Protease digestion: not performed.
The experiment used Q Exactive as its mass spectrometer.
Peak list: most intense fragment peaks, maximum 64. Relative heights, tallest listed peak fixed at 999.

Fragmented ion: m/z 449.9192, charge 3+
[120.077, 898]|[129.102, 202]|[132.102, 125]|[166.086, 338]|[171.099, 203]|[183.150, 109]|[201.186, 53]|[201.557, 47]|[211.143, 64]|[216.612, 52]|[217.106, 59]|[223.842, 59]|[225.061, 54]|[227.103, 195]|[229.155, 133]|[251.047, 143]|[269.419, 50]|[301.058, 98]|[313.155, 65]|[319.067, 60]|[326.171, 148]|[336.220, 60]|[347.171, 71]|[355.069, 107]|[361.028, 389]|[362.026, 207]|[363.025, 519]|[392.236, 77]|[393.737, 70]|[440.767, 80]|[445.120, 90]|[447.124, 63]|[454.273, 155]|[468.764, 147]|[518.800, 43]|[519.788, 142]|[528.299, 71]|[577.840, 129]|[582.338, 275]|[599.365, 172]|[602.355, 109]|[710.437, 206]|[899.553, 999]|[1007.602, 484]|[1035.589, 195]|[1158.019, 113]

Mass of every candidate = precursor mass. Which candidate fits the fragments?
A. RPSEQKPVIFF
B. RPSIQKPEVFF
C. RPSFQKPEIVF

(B)

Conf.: confident
Explained peaks: a9+ (1007.602); y1+ (166.086); b5+ (582.338); b6+ (710.437); b3++ (171.099); b9+ (1035.589); b4+ (454.273); b8++ (468.764); y2+ (313.155)